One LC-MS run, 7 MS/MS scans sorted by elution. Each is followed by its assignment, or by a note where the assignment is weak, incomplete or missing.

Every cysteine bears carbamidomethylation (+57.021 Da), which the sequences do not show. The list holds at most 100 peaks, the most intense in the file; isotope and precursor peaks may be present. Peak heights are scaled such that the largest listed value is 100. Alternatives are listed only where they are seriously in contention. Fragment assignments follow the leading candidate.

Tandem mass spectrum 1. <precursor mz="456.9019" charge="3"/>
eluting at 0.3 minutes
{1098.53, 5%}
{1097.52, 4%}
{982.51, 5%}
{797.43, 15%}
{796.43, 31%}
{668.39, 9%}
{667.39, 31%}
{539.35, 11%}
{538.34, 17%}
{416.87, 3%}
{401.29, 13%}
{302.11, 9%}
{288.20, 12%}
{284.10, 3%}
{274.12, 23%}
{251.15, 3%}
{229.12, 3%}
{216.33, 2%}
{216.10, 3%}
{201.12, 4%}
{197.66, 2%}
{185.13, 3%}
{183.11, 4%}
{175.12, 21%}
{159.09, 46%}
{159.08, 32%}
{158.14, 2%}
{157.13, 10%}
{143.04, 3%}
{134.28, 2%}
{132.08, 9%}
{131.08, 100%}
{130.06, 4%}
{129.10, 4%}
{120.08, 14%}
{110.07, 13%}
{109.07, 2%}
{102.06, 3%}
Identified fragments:
y1 +R 175.12
y2 +L 288.20
y3 +L 401.29
y4 +H 538.34
y5 +E 667.39
y6 +E 796.43
y7 +W 982.51
b2 +SA 159.08
a2 131.08
int. AL-CO 157.13
int. AL 185.13
int. LD-CO 201.12
int. LD 229.12
int. HL 251.15
int. DW-CO 274.12
int. DW 302.11
immonium E 102.06
immonium H 110.07
immonium W 159.09
a2 M+1 132.08
int. AL-CO M+1 158.14
y4 M+1 539.35
y5 M+1 668.39
y6 M+1 797.43
Likeliest peptide: SALDWEEHLLR
Confidence in the match: 99%
Modified residues: none | Theoretical neutral mass: 1367.6834 Da | Precursor mass error: +0.4 ppm | Bond coverage: 8 of 10

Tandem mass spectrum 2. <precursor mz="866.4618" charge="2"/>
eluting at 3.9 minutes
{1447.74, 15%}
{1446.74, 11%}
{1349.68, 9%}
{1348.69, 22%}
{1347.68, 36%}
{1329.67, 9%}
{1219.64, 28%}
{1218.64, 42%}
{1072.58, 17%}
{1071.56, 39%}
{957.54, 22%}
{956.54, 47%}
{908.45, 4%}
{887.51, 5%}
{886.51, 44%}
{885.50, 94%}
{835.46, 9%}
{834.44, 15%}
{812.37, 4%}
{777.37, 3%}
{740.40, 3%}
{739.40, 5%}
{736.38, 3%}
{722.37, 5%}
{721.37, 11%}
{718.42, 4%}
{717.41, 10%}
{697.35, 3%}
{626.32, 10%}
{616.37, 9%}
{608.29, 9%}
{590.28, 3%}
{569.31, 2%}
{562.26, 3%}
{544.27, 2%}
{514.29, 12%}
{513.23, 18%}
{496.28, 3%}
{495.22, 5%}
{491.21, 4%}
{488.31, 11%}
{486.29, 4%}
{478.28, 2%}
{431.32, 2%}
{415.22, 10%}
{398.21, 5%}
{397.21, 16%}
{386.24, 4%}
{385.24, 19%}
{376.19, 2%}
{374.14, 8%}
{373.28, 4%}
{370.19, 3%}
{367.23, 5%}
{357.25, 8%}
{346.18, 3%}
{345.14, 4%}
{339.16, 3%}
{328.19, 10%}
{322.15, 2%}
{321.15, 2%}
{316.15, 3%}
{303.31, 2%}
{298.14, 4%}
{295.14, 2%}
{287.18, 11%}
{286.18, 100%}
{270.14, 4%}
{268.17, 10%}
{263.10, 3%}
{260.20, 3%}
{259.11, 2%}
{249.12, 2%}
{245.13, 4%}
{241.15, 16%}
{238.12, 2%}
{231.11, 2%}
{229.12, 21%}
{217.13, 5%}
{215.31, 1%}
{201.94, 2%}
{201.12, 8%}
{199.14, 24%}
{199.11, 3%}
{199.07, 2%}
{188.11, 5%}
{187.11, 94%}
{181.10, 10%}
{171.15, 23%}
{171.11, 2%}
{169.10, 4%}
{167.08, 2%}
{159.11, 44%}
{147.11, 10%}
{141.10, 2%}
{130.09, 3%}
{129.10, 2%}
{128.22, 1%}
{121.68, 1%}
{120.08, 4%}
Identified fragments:
y1 +K 147.11
y2 +I 260.20
y3 +L 373.28
y4 +D 488.31
y5 +Q 616.37
y6 +T 717.41
y8 +PA 885.50
y9 +A 956.54
y10 +D 1071.56
y11 +F 1218.64
y12 +E 1347.68
y13 +V 1446.74
b2 +SV 187.11
b3 +V 286.18
b4 +V 385.24
b5 +E 514.29
y1-H2O 129.10
y1-NH3 130.09
y12-H2O 1329.67
b2-H2O 169.10
b3-H2O 268.17
b4-H2O 367.23
b5-H2O 496.28
a2 159.11
a4 357.25
a5 486.29
int. VV-CO 171.15
int. VV 199.14
int. VE-CO 201.12
int. VE 229.12
int. FD 263.10
int. PAT 270.14
int. VVE 328.19
int. TQD 345.14
int. VEF 376.19
int. PATQ 398.21
int. VEFD 491.21
int. PATQD 513.23
int. PATQDL 626.32
immonium F 120.08
b2 M+1 188.11
b3 M+1 287.18
b4 M+1 386.24
y6 M+1 718.42
y8 M+1 886.51
y8 M+2 887.51
y9 M+1 957.54
y10 M+1 1072.58
y11 M+1 1219.64
y12 M+1 1348.69
y12 M+2 1349.68
y13 M+1 1447.74
Likeliest peptide: SVVVEFDAPATQDLIK
Confidence in the match: 99%
Modified residues: none | Theoretical neutral mass: 1730.9091 Da | Precursor mass error: -0.0 ppm | Bond coverage: 13 of 15

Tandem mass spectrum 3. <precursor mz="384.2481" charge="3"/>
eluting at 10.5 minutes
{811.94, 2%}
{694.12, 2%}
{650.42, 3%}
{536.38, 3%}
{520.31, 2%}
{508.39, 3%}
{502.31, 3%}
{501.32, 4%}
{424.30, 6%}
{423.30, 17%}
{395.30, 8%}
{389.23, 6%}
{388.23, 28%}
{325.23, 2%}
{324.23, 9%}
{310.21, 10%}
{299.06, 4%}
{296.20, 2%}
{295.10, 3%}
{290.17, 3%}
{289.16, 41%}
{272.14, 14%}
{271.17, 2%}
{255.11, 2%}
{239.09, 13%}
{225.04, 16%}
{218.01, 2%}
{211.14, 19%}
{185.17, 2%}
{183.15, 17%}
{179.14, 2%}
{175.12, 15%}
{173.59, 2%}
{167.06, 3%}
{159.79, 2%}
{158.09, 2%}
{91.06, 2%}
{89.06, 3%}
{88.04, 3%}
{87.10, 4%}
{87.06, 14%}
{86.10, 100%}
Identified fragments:
y1 +R 175.12
y2 +N 289.16
y3 +V 388.23
y4 +L 501.32
b2 +LP 211.14
b3 +I 324.23
b4 +V 423.30
b5 +L 536.38
b6 +N 650.42
y1-NH3 158.09
y2-NH3 272.14
a2 183.15
a4 395.30
a5 508.39
int. PIV 310.21
immonium L/I 86.10
immonium N 87.06
immonium L/I M+1 87.10
y2 M+1 290.17
b3 M+1 325.23
y3 M+1 389.23
b4 M+1 424.30
y4 M+1 502.31
Likeliest peptide: LPIVLNLVNR
Confidence in the match: 99%
Modified residues: none | Theoretical neutral mass: 1149.7234 Da | Precursor mass error: -0.8 ppm | Bond coverage: 8 of 9

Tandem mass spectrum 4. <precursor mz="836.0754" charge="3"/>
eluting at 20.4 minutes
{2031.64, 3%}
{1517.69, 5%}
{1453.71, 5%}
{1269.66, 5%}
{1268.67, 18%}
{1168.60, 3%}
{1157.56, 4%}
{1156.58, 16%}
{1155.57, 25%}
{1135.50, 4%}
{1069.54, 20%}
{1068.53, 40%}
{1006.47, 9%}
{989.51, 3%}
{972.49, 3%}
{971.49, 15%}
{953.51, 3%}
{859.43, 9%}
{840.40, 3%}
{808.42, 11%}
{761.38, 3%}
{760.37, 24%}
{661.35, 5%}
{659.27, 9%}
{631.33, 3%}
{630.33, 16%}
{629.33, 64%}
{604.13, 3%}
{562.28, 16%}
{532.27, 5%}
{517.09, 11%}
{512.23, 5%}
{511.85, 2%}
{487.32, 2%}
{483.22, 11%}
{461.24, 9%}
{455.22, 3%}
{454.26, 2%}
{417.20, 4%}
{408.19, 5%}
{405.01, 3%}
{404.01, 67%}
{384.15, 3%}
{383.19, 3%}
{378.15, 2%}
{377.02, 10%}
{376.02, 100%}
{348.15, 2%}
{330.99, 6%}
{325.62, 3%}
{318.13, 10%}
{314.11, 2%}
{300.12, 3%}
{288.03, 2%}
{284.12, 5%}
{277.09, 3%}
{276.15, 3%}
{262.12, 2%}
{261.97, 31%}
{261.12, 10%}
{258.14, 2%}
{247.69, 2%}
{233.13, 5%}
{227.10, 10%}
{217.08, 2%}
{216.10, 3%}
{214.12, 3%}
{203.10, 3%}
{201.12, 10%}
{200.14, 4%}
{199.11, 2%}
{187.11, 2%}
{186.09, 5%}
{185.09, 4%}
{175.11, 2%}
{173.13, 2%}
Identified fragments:
y5 532.27
y6 +P 629.33
y7 +M 760.37
y8 +V 859.43
y9 +M(+15.99) 1006.47
y10 +E 1135.50
y14 1517.69
b2 +TT 203.10
b3 +D 318.13
b4 +V 417.20
b10 989.51
y14-CH4SO 1453.71
b2-H2O 185.09
b3-H2O 300.12
b10-H2O 971.49
b11-H2O 1068.53
a2 175.11
int. VTG 258.14
int. PEG 284.12
int. M(+15.99)VM 378.15
int. PEGV 383.19
int. PGDN 384.15
int. PGDNV 483.22
int. PEGVE 512.23
int. PEGVEM(+15.99) 659.27
y6 M+1 630.33
y6 M+2 631.33
y7 M+1 761.38
b10-H2O M+1 972.49
b11-H2O M+1 1069.54
Likeliest peptide: TTDVTGSITLPEGVEM(+15.99)VMPGDNVK
Confidence in the match: 90%
Modified residues: oxidation on M16 | Theoretical neutral mass: 2505.1979 Da | Precursor mass error: +2.6 ppm | Bond coverage: 10 of 23

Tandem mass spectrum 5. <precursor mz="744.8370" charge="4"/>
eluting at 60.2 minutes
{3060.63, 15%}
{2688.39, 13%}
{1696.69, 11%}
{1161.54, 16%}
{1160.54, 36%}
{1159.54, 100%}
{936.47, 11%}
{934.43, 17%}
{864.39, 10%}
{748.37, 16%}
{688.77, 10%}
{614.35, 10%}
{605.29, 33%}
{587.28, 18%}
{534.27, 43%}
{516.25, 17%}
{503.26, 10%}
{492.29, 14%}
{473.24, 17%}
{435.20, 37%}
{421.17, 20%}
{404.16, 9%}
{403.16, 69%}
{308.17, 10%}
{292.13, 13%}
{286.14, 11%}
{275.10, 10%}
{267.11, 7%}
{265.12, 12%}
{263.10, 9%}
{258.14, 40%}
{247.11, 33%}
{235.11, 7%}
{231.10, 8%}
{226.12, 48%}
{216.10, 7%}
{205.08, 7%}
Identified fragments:
y3 +CQK 435.20
y6 +DVV 748.37
y8 +AD 934.43
y10 +PQ 1159.54
b3 +EYQ 421.17
b5 +IA 605.29
y2-NH3 258.14
b2-H2O 275.10
b3-H2O 403.16
b4-H2O 516.25
b5-H2O 587.28
a2 265.12
int. PQ 226.12
int. FD-CO 235.11
int. FD 263.10
int. YQ 292.13
int. PIFD 473.24
b3-H2O M+1 404.16
y10 M+1 1160.54
y10 M+2 1161.54
Likeliest peptide: EYQIAPIFDCGSCLYPQADDVVCQK
Confidence in the match: 90%
Modified residues: only the fixed ones | Theoretical neutral mass: 2975.3140 Da | Precursor mass error: +1.7 ppm | Bond coverage: 6 of 24

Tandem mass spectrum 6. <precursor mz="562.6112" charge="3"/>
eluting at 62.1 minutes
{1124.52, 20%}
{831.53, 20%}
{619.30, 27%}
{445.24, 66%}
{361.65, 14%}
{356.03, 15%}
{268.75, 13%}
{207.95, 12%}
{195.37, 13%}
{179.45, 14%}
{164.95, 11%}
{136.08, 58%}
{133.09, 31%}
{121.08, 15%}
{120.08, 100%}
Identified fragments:
y5 445.24
y7 +SS 619.30
y11 1124.52
immonium F 120.08
immonium Y 136.08
immonium F M+1 121.08
Likeliest peptide: EGLYVLNFMSSPGSGK
Confidence in the match: 60%

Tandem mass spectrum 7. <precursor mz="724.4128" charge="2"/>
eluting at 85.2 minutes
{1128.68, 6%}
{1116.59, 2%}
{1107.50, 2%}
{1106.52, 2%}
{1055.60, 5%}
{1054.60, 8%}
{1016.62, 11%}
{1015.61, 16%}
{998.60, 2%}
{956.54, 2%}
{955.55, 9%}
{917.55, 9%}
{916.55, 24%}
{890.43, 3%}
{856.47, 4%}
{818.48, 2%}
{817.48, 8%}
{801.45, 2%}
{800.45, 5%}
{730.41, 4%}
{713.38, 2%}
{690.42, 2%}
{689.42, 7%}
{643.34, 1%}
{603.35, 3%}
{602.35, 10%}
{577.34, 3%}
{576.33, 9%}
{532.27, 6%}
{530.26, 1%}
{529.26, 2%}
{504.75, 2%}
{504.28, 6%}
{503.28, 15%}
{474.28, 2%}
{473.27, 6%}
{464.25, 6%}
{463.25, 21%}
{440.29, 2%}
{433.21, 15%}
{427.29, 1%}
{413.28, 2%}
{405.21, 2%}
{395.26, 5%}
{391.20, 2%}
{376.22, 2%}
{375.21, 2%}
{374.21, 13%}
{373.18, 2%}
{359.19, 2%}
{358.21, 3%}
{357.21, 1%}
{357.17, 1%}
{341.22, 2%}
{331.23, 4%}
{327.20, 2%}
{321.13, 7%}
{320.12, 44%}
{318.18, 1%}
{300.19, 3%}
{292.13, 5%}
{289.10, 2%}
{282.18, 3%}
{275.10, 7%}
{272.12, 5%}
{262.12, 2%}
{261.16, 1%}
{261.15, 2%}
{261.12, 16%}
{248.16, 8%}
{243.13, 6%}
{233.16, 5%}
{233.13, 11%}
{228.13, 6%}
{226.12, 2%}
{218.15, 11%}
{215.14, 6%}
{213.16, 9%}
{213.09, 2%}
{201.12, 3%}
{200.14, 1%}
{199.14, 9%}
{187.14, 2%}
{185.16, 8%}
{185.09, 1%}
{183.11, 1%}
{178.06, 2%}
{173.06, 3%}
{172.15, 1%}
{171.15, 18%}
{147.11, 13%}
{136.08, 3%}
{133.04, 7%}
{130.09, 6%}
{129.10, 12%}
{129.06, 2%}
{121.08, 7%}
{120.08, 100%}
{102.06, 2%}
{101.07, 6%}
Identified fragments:
y1 +K 147.11
y2 +T 248.16
y3 +Q 376.22
y4 +S 463.25
y5 +I 576.33
y6 +L 689.42
y7 +Q 817.48
y8 +V 916.55
y9 +V 1015.61
b2 +DG 173.06
b3 +F 320.12
b4 +I 433.21
b5 +V 532.27
y1-H2O 129.10
y1-NH3 130.09
y3-H2O 358.21
y3-NH3 359.19
y7-NH3 800.45
a3 292.13
a4 405.21
a5 504.28
int. VV-CO 171.15
int. IS-H2O 183.11
int. IV-CO 185.16
int. VV 199.14
int. VQ-CO 200.14
int. IS 201.12
int. IV 213.16
int. VQ 228.13
int. FI-CO 233.16
int. FI 261.16
int. GFI 318.18
int. VVQ 327.20
int. VQL 341.22
int. IVVQ 440.29
immonium Q 101.07
immonium F 120.08
immonium F M+1 121.08
int. VV-CO M+1 172.15
b3 M+1 321.13
y4 M+1 464.25
y5 M+1 577.34
y6 M+1 690.42
y7-NH3 M+1 801.45
y7 M+1 818.48
y8 M+1 917.55
y9 M+1 1016.62
Likeliest peptide: DGFIVVQLISQTK
Confidence in the match: 99%
Modified residues: none | Theoretical neutral mass: 1446.8082 Da | Precursor mass error: +1.9 ppm | Bond coverage: 11 of 12

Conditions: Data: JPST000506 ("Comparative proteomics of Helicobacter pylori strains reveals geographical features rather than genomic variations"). Protease used: trypsin.